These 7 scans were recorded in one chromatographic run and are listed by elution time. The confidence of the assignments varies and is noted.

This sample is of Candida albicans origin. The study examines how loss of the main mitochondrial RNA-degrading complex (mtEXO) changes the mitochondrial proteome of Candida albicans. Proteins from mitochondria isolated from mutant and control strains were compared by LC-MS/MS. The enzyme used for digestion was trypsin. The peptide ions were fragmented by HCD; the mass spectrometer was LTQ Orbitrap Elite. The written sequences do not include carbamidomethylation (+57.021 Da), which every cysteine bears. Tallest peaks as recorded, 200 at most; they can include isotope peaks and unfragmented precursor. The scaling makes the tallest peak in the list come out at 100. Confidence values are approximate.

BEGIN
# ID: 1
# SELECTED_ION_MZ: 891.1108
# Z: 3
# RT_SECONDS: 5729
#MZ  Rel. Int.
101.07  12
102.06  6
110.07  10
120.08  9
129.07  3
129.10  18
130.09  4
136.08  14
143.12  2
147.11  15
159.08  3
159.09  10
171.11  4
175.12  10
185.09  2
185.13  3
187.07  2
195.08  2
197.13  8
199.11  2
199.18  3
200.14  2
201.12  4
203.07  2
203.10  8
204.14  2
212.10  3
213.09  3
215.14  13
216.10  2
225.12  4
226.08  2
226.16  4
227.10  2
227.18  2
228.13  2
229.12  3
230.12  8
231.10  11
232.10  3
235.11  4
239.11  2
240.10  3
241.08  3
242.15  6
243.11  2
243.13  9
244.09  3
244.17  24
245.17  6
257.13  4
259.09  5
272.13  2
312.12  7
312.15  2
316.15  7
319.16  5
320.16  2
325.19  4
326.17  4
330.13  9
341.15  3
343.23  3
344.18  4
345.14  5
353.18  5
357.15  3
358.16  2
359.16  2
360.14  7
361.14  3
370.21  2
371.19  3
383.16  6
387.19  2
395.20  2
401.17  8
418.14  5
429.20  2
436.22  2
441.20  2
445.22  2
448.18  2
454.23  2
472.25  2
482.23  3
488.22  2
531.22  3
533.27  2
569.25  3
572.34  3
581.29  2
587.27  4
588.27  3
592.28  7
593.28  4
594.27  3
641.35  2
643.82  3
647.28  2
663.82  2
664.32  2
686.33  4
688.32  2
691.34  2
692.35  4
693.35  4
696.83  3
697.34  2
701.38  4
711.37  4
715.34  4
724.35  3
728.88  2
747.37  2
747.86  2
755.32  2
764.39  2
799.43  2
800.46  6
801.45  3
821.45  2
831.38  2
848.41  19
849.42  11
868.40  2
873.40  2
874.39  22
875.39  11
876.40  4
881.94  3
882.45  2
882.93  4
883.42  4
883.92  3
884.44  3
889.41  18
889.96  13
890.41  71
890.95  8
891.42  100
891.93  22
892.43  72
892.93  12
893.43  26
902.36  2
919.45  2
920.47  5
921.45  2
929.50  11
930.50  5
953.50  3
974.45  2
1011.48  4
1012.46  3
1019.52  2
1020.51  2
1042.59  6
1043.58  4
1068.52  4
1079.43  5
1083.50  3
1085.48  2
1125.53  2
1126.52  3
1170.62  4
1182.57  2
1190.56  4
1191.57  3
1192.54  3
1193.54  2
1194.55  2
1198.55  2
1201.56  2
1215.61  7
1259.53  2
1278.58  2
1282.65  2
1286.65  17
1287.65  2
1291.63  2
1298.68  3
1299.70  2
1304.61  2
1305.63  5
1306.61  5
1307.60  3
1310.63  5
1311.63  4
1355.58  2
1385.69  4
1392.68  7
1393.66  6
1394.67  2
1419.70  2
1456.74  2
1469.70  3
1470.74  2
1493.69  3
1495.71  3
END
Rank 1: EITQDEGENNQLQQIEVETQVPK isolated at M+2
Probability: 95%
Modified residues: none; Molecular formula: C111H181N31O45; Explained intensity: 19%; Observed mass: 2670.311 Da (M+2 peak)
Peaks accounted for:
147.11  y1 +K
244.17  y2 +P
343.23  y3 +V
572.34  y5 +TQ
701.38  y6 +E
800.46  y7 +V
929.50  y8 +E
1042.59  y9 +I
1170.62  y10 +Q
1298.68  y11 +Q
243.13  b2 +EI
344.18  b3 +T
472.25  b4 +Q
587.27  b5 +D
902.36  b8 +EGE
129.10  y1-H2O
130.09  y1-NH3
226.16  y2-H2O
641.35  y11-NH3^2
225.12  b2-H2O
326.17  b3-H2O
454.23  b4-H2O
569.25  b5-H2O
755.32  b7-H2O
102.06  a1
215.14  a2
884.44  precursor-H2O^3
325.19  internal QVP
341.15  internal ETQ-H2O
345.14  internal TQD
353.18  internal QIE-H2O
358.16  internal EVE
359.16  internal ETQ
370.21  internal QLQ
371.19  internal QIE
101.07  immonium Q
245.17  y2 isotope
588.27  b5 isotope
930.50  y8 isotope

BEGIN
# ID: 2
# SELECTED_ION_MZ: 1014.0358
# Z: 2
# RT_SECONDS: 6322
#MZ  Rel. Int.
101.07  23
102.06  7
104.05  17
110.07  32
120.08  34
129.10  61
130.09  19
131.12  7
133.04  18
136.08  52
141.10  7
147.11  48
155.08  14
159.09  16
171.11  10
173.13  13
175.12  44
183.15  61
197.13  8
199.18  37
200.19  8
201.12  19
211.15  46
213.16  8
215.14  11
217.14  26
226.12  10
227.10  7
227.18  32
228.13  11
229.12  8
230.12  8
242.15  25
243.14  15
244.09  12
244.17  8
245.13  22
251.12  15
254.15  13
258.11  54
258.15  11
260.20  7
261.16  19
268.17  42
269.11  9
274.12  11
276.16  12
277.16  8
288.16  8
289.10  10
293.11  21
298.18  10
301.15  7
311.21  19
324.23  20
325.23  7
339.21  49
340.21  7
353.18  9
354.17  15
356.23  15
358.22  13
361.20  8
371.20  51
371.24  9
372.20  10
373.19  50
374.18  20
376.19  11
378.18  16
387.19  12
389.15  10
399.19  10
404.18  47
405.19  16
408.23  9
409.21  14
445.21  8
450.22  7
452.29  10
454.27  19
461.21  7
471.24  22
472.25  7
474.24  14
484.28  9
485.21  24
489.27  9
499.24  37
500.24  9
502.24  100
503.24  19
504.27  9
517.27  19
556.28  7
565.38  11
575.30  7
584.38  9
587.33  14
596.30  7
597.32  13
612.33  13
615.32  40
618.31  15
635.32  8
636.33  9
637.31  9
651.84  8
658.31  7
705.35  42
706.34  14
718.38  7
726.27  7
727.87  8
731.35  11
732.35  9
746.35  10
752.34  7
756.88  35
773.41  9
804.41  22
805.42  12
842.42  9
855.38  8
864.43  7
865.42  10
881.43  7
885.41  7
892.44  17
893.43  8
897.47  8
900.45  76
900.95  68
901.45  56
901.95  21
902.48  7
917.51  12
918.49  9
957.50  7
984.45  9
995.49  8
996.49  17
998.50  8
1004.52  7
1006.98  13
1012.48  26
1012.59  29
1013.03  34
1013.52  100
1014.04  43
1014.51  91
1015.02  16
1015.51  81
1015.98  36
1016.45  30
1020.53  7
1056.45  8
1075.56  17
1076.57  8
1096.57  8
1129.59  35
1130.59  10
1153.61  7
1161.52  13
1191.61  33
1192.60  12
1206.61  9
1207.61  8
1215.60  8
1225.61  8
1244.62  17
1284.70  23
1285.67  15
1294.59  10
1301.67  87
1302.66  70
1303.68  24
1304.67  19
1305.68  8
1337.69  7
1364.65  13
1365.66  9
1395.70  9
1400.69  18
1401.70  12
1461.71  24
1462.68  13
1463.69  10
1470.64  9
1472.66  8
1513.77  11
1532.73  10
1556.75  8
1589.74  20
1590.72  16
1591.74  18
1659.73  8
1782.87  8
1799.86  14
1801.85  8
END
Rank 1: no confident match
Observed mass: 2026.057 Da

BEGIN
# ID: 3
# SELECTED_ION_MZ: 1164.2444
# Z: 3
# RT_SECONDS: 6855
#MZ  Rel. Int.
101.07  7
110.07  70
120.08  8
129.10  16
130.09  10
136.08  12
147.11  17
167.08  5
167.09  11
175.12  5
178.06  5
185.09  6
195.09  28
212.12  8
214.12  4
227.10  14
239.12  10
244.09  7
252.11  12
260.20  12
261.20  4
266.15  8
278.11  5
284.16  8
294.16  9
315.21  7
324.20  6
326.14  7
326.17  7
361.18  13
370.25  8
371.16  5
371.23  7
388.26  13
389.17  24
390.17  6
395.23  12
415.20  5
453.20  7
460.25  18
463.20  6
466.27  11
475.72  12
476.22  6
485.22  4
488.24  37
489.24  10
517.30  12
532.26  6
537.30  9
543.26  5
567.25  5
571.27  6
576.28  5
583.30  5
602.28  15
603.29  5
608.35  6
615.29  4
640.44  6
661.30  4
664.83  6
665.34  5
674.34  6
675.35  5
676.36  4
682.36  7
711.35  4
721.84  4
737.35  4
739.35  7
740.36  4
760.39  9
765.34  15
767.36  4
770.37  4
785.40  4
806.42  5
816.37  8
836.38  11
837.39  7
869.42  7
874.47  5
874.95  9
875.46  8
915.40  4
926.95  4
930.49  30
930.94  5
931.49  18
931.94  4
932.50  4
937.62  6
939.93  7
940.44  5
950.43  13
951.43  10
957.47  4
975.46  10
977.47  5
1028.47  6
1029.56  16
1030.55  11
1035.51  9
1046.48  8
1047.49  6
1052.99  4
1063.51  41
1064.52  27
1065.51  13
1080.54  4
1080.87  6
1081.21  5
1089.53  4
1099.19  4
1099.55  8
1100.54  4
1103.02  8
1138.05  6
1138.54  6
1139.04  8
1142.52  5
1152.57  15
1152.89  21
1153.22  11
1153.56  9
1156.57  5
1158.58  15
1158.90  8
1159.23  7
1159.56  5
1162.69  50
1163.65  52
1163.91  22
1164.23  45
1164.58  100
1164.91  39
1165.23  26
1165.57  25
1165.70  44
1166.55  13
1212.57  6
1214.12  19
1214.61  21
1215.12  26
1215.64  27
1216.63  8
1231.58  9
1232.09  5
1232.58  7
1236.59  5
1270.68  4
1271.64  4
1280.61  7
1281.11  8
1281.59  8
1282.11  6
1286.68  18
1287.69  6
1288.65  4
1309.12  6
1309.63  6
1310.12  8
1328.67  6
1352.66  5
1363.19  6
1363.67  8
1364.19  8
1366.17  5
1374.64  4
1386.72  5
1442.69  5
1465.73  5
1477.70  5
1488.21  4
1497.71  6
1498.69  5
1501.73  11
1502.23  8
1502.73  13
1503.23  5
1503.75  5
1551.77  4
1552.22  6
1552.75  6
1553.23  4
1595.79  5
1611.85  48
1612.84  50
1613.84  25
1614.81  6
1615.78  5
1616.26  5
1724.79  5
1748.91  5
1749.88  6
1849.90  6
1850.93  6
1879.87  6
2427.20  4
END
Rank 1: GHGHVNYANIPSVMYTHPEVAWVGLNEEQLK isolated at M+1
Probability: 99%
Modified residues: none; Molecular formula: C157H233N43O46S; Explained intensity: 51%; Observed mass: 3489.711 Da (M+1 peak)
Peaks accounted for:
147.11  y1 +K
260.20  y2 +L
388.26  y3 +Q
517.30  y4 +E
760.39  y6 +NE
930.49  y8 +GL
1029.56  y9 +V
1215.64  y10 +W
1286.68  y11 +A
1611.85  y14 +PEV
806.42  y14^2
1748.91  y15 +H
874.95  y15^2
2427.20  y21
1214.12  y21^2
1363.19  y24^2 +ANI
1501.73  y26^2 +NY
195.09  b2 +GH
252.11  b3 +G
389.17  b4 +H
488.24  b5 +V
602.28  b6 +N
765.34  b7 +Y
836.38  b8 +A
950.43  b9 +N
475.72  b9^2
1063.51  b10 +I
532.26  b10^2
1477.70  b14
739.35  b14^2
939.93  b17^2 +YTH
1052.99  b19^2 +PE
1138.05  b21^2 +VA
1280.61  b23^2 +WV
1309.12  b24^2 +G
1551.77  b28^2
1615.78  b29^2 +Q
129.10  y1-H2O
130.09  y1-NH3
370.25  y3-H2O
371.23  y3-NH3
1156.57  y20-H2O^2
371.16  b4-H2O
1046.48  b10-NH3
615.29  b12-H2O^2
1328.67  b13-H2O
664.83  b13-H2O^2
1724.79  b16-NH3
930.94  b17-H2O^2
167.09  a2
361.18  a4
460.25  a5
737.35  a7
1035.51  a10
1163.91  precursor^3
167.08  internal PS-H2O
185.09  internal PS
214.12  internal VN
227.10  internal PE
239.12  internal TH
244.09  internal NE
266.15  internal PSV-H2O
278.11  internal NY
284.16  internal PSV
294.16  internal GHV
326.17  internal PEV
415.20  internal PSVM
463.20  internal NYAN
682.36  internal PEVAWV
101.07  immonium Q
110.07  immonium H
136.08  immonium Y
261.20  y2 isotope
390.17  b4 isotope
476.22  b9^2 isotope
489.24  b5 isotope
603.29  b6 isotope
837.39  b8 isotope
931.49  y8 isotope
940.44  b17^2 isotope
951.43  b9 isotope
1064.52  b10 isotope
1281.11  b23^2 isotope
1287.69  y11 isotope
1309.63  b24^2 isotope
1310.12  b24^2 2nd isotope
1502.23  y26^2 isotope
1502.73  y26^2 2nd isotope
1503.23  y26^2 3rd isotope
1612.84  y14 isotope
1613.84  y14 2nd isotope

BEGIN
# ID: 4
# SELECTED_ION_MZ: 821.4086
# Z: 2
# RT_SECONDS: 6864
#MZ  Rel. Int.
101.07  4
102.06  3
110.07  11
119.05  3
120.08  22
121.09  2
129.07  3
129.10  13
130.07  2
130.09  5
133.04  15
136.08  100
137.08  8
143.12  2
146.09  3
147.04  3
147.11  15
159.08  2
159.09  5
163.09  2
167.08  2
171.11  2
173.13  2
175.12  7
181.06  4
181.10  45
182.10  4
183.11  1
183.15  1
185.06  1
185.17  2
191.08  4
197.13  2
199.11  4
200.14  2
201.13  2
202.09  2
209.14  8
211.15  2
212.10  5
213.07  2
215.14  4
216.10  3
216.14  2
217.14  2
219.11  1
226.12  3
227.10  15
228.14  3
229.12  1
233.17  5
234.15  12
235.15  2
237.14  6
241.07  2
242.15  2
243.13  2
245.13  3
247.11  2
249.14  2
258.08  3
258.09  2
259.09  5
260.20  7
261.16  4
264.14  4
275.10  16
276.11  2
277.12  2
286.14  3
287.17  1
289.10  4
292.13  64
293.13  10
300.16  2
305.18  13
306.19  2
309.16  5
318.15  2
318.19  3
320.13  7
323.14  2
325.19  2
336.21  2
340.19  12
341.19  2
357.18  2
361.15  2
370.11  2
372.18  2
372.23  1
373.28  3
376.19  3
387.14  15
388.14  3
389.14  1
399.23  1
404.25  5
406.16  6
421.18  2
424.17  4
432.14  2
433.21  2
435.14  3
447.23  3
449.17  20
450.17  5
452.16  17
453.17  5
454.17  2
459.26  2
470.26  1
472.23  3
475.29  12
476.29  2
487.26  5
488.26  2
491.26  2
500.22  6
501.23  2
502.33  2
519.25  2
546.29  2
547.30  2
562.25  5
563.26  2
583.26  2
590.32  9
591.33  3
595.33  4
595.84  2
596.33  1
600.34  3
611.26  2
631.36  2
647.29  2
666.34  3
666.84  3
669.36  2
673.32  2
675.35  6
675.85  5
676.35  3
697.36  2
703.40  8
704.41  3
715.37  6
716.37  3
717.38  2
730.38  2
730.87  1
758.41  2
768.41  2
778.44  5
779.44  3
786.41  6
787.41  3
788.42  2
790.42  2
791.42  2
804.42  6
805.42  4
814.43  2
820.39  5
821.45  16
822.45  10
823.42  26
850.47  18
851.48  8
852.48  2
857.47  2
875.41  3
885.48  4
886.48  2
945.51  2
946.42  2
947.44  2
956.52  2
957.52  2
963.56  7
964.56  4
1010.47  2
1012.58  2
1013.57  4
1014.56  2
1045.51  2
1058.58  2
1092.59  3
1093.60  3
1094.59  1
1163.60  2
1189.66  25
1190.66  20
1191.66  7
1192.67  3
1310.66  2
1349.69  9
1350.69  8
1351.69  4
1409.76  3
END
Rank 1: YQCPEIFLDAVASK isolated at M+1
Probability: 99%
Modified residues: only the fixed ones; Molecular formula: C74H113N17O23S; Explained intensity: 61%; Observed mass: 1640.803 Da (M+1 peak)
Peaks accounted for:
147.11  y1 +K
234.15  y2 +S
305.18  y3 +A
404.25  y4 +V
475.29  y5 +A
590.32  y6 +D
703.40  y7 +L
850.47  y8 +F
963.56  y9 +I
1092.59  y10 +E
1189.66  y11 +P
595.33  y11^2
1349.69  y12 +C
675.35  y12^2
292.13  b2 +YQ
452.16  b3 +C
129.10  y1-H2O
130.09  y1-NH3
216.14  y2-H2O
287.17  y3-H2O
666.34  y12-H2O^2
730.87  y13-NH3^2
275.10  b2-NH3
435.14  b3-NH3
264.14  a2
424.17  a3
143.12  internal AV-CO
159.08  internal AS
171.11  internal AV
199.11  internal PE-CO
201.13  internal LD-CO
215.14  internal EI-CO
227.10  internal PE
229.12  internal LD
233.17  internal IF-CO
242.15  internal AVA
243.13  internal EI
258.09  internal CP
261.16  internal IF
286.14  internal DAV
289.10  internal QC
300.16  internal LDA
340.19  internal PEI
357.18  internal DAVA
376.19  internal FLD
387.14  internal CPE
399.23  internal LDAV
447.23  internal FLDA
487.26  internal PEIF
500.22  internal CPEI
600.34  internal PEIFL
715.37  internal PEIFLD
101.07  immonium Q
102.06  immonium E
120.08  immonium F
133.04  immonium C(cam)
136.08  immonium Y
121.09  immonium F isotope
137.08  immonium Y isotope
235.15  y2 isotope
276.11  b2-NH3 isotope
293.13  b2 isotope
306.19  y3 isotope
341.19  internal PEI isotope
388.14  internal CPE isotope
453.17  b3 isotope
476.29  y5 isotope
488.26  internal PEIF isotope
501.23  internal CPEI isotope
591.33  y6 isotope
595.84  y11^2 isotope
666.84  y12-H2O^2 isotope
675.85  y12^2 isotope
676.35  y12^2 2nd isotope
704.41  y7 isotope
851.48  y8 isotope
852.48  y8 2nd isotope
964.56  y9 isotope
1093.60  y10 isotope
1190.66  y11 isotope
1191.66  y11 2nd isotope
1192.67  y11 3rd isotope
1350.69  y12 isotope
1351.69  y12 2nd isotope

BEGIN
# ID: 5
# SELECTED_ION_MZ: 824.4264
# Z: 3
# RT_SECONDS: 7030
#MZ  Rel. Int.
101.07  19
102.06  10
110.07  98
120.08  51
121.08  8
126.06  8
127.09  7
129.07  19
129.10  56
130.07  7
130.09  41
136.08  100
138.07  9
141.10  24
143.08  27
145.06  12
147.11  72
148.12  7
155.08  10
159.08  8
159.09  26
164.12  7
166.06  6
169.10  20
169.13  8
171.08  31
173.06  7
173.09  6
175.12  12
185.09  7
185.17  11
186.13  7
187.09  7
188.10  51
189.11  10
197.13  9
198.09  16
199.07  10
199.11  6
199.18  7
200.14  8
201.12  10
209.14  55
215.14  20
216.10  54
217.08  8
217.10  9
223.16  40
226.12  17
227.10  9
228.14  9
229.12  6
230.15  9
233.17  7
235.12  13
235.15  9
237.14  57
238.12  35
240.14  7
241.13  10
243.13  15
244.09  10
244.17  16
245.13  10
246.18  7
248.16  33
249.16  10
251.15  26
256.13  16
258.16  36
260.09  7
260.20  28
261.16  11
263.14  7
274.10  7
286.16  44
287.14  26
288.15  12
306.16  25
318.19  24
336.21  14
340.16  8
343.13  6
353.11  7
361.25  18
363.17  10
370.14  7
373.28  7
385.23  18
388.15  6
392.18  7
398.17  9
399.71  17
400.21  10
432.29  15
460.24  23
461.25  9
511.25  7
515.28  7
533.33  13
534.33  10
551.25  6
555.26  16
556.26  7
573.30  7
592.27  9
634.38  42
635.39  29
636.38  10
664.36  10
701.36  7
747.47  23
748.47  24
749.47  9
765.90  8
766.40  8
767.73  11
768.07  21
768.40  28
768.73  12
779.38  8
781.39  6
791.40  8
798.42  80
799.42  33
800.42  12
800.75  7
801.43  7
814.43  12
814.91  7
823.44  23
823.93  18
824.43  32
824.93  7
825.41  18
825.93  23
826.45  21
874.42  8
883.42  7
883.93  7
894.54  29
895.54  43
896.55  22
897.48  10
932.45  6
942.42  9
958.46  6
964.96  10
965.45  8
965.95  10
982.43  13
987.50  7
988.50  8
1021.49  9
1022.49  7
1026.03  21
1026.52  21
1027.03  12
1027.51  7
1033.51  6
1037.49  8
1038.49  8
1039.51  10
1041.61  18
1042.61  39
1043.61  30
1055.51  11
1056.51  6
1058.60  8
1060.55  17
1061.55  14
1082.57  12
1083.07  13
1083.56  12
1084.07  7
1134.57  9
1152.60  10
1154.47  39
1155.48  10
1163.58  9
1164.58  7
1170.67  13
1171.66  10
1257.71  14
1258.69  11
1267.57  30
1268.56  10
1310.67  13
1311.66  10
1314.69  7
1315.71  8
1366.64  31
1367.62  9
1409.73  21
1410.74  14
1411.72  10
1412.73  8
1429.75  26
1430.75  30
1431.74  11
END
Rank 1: ATTNYIDYLPASVYVPQNSQPK isolated at M+2
Probability: 85%
Modified residues: none; Molecular formula: C112H169N27O36; Explained intensity: 19%; Observed mass: 2470.257 Da (M+2 peak)
Peaks accounted for:
147.11  y1 +K
244.17  y2 +P
573.30  y5 +NSQ
701.36  y6 +Q
798.42  y7 +P
399.71  y7^2
897.48  y8 +V
1060.55  y9 +Y
173.09  b2 +AT
551.25  b5 +TNY
942.42  b8 +IDY
1055.51  b9 +L
129.10  y1-H2O
130.09  y1-NH3
781.39  y7-NH3
155.08  b2-H2O
256.13  b3-H2O
1037.49  b9-H2O
1027.51  a9
101.07  immonium Q
136.08  immonium Y
148.12  y1 isotope
400.21  y7^2 isotope
799.42  y7 isotope
800.42  y7 2nd isotope
801.43  y7 3rd isotope
1038.49  b9-H2O isotope
1056.51  b9 isotope
1061.55  y9 isotope

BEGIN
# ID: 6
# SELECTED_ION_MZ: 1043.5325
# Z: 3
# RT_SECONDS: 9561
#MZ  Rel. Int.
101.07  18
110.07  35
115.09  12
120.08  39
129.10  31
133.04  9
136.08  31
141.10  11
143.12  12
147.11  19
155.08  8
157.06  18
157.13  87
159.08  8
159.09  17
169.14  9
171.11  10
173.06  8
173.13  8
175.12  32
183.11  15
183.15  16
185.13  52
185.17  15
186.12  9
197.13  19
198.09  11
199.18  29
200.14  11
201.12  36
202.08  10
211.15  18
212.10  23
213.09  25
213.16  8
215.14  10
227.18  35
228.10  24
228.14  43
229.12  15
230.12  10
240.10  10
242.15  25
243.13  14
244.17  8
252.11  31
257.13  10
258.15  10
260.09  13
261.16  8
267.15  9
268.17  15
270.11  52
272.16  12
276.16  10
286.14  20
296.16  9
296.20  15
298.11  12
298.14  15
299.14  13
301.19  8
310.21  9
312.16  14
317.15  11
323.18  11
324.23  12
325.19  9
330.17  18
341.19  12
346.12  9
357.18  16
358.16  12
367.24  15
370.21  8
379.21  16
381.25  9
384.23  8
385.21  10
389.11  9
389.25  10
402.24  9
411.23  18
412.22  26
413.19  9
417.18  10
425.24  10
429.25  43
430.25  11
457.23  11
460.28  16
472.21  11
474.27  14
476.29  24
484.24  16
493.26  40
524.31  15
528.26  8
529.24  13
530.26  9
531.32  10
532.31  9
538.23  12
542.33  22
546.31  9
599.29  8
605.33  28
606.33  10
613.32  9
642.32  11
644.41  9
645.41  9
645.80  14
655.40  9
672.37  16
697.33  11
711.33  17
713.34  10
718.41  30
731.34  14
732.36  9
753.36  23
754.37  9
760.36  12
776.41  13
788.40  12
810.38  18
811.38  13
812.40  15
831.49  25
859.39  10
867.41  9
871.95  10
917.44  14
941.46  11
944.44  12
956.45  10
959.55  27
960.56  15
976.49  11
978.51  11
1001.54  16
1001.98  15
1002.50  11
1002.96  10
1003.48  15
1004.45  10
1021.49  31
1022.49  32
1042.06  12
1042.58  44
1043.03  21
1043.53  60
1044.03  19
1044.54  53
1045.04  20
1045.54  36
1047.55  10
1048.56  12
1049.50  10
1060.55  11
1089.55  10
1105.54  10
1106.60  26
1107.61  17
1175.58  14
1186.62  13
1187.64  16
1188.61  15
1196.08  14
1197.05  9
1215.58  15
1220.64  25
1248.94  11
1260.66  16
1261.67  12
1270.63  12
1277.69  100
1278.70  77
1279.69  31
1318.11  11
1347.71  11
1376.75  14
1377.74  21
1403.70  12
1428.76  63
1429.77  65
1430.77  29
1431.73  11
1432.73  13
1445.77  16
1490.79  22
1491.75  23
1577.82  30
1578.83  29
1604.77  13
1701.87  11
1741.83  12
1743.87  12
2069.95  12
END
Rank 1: IQHNPYGPNPGDFLSNVGNFQLIESTLR isolated at M+1
Probability: 99%
Modified residues: none; Molecular formula: C140H211N39O43; Explained intensity: 32%; Observed mass: 3127.576 Da (M+1 peak)
Peaks accounted for:
175.12  y1 +R
389.25  y3 +TL
476.29  y4 +S
605.33  y5 +E
718.41  y6 +I
831.49  y7 +L
959.55  y8 +Q
1106.60  y9 +F
1220.64  y10 +N
1277.69  y11 +G
1376.75  y12 +V
1490.79  y13 +N
1577.82  y14 +S
242.15  b2 +IQ
379.21  b3 +H
493.26  b4 +N
753.36  b6 +PY
810.38  b7 +G
1021.49  b9 +PN
1175.58  b11 +PG
645.80  b12^2 +D
186.12  y3-H2O^2
1260.66  y11-NH3
1003.48  b9-H2O
1004.45  b9-NH3
867.41  b16-H2O^2
917.44  b17-NH3^2
1002.96  b19-NH3^2
1197.05  b22-NH3^2
1318.11  b24-NH3^2
270.11  internal PGD
312.16  internal IES-H2O
330.17  internal IES
417.18  internal PGDF
529.24  internal PYGPN
530.26  internal PGDFL
101.07  immonium Q
110.07  immonium H
120.08  immonium F
136.08  immonium Y
606.33  y5 isotope
754.37  b6 isotope
811.38  b7 isotope
960.56  y8 isotope
1022.49  b9 isotope
1107.61  y9 isotope
1261.67  y11-NH3 isotope
1278.70  y11 isotope
1279.69  y11 2nd isotope
1578.83  y14 isotope

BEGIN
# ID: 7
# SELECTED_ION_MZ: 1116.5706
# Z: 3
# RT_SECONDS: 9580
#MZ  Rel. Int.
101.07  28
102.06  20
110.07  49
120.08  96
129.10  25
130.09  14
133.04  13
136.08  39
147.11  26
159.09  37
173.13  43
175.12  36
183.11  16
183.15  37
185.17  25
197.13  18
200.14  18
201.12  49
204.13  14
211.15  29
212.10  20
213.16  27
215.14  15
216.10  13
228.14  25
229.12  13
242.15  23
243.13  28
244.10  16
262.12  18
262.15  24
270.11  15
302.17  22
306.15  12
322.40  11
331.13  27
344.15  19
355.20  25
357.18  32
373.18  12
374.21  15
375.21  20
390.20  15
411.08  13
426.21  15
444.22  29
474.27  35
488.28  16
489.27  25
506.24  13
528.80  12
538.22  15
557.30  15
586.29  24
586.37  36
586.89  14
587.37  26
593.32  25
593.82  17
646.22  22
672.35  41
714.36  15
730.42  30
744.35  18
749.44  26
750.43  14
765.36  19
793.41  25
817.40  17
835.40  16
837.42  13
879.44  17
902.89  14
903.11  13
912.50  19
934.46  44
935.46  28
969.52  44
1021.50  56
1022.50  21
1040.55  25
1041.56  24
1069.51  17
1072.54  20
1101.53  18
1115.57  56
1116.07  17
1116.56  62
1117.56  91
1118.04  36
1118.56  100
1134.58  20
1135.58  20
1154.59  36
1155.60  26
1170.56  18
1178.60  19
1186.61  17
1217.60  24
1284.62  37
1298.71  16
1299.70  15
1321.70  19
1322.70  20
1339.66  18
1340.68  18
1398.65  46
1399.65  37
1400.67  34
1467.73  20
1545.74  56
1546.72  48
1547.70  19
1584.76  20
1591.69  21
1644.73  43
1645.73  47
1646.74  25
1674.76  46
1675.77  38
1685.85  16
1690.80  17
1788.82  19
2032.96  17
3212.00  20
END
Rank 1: LRPLSYPQTEIFLCCFSVISPDSFQNVK isolated at M+2
Probability: 90%
Modified residues: only the fixed ones; Molecular formula: C152H233N37O44S2; Explained intensity: 20%; Observed mass: 3346.690 Da (M+2 peak)
Peaks accounted for:
147.11  y1 +K
488.28  y4 +QNV
837.42  y7 +DSF
934.46  y8 +P
1021.50  y9 +S
1134.58  y10 +I
1467.73  y13 +FSV
730.42  b6
528.80  b9^2 +PQT
593.32  b10^2 +E
1298.71  b11 +I
129.10  y1-H2O
130.09  y1-NH3
175.12  b3-H2O^2
1154.59  b19-NH3^2
101.07  immonium Q
102.06  immonium E
120.08  immonium F
133.04  immonium C(cam)
136.08  immonium Y
593.82  b10^2 isotope
935.46  y8 isotope
1022.50  y9 isotope
1135.58  y10 isotope